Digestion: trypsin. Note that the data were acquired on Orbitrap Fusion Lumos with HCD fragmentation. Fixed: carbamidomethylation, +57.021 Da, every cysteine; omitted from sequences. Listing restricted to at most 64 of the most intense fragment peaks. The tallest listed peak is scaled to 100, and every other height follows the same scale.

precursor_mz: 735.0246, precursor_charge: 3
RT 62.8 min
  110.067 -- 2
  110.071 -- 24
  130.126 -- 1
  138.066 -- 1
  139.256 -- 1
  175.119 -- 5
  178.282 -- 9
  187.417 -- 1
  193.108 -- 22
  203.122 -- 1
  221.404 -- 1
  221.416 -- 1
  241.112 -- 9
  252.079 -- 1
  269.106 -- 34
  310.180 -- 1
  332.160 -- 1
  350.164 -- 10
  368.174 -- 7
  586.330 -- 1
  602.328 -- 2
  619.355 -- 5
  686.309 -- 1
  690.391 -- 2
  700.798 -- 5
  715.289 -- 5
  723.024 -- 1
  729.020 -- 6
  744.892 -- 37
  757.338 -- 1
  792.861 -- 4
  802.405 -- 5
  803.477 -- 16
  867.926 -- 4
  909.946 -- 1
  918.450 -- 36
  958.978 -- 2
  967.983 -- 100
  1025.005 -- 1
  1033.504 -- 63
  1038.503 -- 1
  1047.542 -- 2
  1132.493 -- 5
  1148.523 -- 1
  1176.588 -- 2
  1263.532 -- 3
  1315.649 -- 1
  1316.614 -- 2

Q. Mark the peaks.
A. y_1 +R = 175.12 | y_5 = 619.36 | y_5++ = 310.18 | y_6 +A = 690.39 | y_7 +L = 803.48 | y_9 +ED = 1047.54 | y_10 +E = 1176.59 | y_13++ +GVR = 744.89 | y_14++ +D = 802.41 | y_15++ +M = 867.93 | y_16++ +T = 918.45 | y_17++ +V = 967.98 | y_18++ +M = 1033.50 | b_2 +HM = 269.11 | b_3 +V = 368.17 | b_6 +TMD = 715.29 | b_12++ = 700.80 | b_13++ +L = 757.34 | b_14++ +A = 792.86 | y_5-NH3 = 602.33 | y_17-H2O++ = 958.98 | b_3-H2O = 350.16 | a_2 = 241.11 | p-H2O+++ = 729.02 | int(PFS) = 332.16 | immonium H = 110.07

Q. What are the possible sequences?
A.
- HMVTMDGVREEDLAPFSLR (confidence 0.99)